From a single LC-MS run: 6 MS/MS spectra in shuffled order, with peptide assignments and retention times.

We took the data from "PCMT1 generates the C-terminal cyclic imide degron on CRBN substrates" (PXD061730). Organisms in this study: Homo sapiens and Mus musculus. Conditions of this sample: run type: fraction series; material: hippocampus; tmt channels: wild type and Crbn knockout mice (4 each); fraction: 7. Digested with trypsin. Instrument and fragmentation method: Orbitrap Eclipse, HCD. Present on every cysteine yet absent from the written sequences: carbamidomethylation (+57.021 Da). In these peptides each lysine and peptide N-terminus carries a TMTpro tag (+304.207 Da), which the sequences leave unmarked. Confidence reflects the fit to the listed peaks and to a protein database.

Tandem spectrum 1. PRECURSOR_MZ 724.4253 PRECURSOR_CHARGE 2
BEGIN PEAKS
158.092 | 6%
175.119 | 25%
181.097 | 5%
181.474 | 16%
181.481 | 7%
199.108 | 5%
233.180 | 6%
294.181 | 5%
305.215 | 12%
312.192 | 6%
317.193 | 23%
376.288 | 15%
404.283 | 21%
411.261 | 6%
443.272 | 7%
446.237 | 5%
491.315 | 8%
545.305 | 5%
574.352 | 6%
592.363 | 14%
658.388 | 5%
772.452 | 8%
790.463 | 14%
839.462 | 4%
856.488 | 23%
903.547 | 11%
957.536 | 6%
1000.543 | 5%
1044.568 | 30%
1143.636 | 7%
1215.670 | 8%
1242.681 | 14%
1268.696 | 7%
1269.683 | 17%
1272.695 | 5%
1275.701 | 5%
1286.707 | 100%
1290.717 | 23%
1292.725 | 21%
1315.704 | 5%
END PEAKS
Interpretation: VSTPTLVEAAR
Confidence: 99%
Lower-ranked matches: none found
Peak identities:
175.119 y1
317.193 y3
446.237 y4
545.305 y5
658.388 y6
856.488 y8
957.536 y9
1044.568 y10
404.283 b1
491.315 b2
592.363 b3
790.463 b5
903.547 b6
158.092 y1-NH3
839.462 y8-NH3
574.352 b3-H2O
772.452 b5-H2O
376.288 a1
181.097 internal TP-H2O
199.108 internal TP
294.181 internal PTL-H2O
312.192 internal PTL
411.261 internal PTLV
305.215 whole tag
Recorded at 89.6 min

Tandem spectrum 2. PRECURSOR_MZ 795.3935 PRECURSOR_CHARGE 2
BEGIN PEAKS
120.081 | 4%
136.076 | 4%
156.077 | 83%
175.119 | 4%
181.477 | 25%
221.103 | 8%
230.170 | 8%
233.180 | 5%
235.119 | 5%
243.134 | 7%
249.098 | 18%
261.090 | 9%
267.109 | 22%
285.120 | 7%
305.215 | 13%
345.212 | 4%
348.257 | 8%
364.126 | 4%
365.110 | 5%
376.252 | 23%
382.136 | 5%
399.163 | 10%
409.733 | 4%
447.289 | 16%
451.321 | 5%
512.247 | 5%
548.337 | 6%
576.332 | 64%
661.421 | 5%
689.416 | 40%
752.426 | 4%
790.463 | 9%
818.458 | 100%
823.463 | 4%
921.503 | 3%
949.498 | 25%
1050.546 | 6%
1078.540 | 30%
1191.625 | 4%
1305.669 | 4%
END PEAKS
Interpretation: AAELEMELNEH
Confidence: 99%
Lower-ranked matches: none found
Peak identities:
156.077 y1
285.120 y2
399.163 y3
512.247 y4
376.252 b1
447.289 b2
576.332 b3
689.416 b4
818.458 b5
949.498 b6
1078.540 b7
1191.625 b8
1305.669 b9
267.109 y2-H2O
382.136 y3-NH3
348.257 a1
548.337 a3
661.421 a4
790.463 a5
921.503 a6
1050.546 a7
243.134 internal EL
261.090 internal EM
305.215 whole tag
Recorded at 104.2 min

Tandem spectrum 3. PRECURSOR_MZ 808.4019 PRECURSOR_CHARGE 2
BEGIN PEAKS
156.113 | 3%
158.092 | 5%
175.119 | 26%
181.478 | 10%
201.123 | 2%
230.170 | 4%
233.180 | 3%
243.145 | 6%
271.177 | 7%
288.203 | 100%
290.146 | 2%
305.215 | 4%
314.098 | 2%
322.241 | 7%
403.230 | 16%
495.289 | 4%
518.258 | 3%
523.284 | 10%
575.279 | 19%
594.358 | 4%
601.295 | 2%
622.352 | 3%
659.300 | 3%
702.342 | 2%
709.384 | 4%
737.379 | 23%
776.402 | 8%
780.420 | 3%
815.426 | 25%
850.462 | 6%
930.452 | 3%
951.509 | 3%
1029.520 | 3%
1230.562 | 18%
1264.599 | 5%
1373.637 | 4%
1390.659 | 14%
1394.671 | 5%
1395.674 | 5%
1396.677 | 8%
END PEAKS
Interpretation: W[+31.9898]VDLTM[+15.9949]DDIR
Confidence: 90%
Lower-ranked matches: none found
Peak identities:
175.119 y1
288.203 y2
403.230 y3
518.258 y4
523.284 b1
622.352 b2
737.379 b3
850.462 b4
951.509 b5
158.092 y1-NH3
271.177 y2-NH3
601.295 y5-CH4SO
702.342 y6-CH4SO
815.426 y7-CH4SO
930.452 y8-CH4SO
1029.520 y9-CH4SO
1264.599 b8-CH4SO
495.289 a1
594.358 a2
709.384 a3
776.402 prec-CH4SO^2+
305.215 whole tag
Recorded at 104.0 min

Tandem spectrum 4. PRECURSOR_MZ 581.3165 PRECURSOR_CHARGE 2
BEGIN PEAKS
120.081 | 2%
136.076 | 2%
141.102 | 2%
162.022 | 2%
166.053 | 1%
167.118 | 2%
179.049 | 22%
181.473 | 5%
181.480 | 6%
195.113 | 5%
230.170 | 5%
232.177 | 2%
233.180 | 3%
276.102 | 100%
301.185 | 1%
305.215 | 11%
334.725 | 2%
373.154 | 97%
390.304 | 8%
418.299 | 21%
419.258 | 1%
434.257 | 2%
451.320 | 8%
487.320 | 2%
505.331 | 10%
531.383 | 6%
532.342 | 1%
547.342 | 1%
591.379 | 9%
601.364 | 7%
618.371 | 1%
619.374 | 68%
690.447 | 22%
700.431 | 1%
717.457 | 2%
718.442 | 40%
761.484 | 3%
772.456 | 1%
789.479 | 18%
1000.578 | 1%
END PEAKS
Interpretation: LSNVAPPC
Confidence: 99%
Lower-ranked matches: none found
Peak identities:
179.049 y1
276.102 y2
373.154 y3
418.299 b1
505.331 b2
619.374 b3
718.442 b4
789.479 b5
487.320 b2-H2O
601.364 b3-H2O
700.431 b4-H2O
772.456 b5-NH3
390.304 a1
591.379 a3
690.447 a4
761.484 a5
167.118 internal PP-CO
195.113 internal PP
305.215 whole tag
Recorded at 82.2 min

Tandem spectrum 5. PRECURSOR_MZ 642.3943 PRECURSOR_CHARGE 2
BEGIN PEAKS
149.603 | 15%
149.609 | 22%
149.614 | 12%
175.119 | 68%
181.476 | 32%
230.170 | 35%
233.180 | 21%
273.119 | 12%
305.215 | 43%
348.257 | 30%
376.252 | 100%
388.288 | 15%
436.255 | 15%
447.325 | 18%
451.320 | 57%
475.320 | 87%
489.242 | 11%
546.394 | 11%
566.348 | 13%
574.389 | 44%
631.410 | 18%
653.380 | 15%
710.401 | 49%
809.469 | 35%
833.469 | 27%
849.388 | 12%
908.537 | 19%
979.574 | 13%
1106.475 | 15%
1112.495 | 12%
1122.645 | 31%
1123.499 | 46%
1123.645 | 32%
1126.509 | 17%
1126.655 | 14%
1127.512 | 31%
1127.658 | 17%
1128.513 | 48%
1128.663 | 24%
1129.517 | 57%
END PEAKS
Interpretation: AVVGSDK
Confidence: 99%
Lower-ranked matches: none found
Peak identities:
451.320 y1
566.348 y2
653.380 y3
710.401 y4
809.469 y5
908.537 y6
376.252 b1
475.320 b2
574.389 b3
631.410 b4
833.469 b6
348.257 a1
447.325 a2
546.394 a3
305.215 whole tag
Recorded at 64.3 min

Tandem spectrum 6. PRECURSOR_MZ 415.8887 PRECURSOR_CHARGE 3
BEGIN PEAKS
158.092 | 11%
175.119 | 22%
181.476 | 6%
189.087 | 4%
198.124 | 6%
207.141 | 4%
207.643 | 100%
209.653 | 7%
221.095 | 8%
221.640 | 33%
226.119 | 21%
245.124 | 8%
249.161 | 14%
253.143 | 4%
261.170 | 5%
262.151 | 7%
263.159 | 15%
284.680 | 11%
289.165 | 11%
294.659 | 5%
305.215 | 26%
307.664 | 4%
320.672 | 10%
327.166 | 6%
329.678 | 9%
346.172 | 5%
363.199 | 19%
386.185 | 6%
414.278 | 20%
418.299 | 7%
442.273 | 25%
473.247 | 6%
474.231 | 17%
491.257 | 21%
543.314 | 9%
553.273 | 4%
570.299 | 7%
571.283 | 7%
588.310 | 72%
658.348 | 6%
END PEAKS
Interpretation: HTDPQTSR
Confidence: 99%
Lower-ranked matches: none found
Peak identities:
175.119 y1
262.151 y2
363.199 y3
491.257 y4
588.310 y5
294.659 y5^2+
442.273 b1
221.640 b1^2+
658.348 b3
329.678 b3^2+
158.092 y1-NH3
245.124 y2-NH3
346.172 y3-NH3
473.247 y4-H2O
474.231 y4-NH3
570.299 y5-H2O
571.283 y5-NH3
263.159 b2-H2O^2+
320.672 b3-H2O^2+
414.278 a1
189.087 internal TS
198.124 internal PQ-CO
226.119 internal PQ
327.166 internal PQT
305.215 whole tag
Recorded at 28.2 min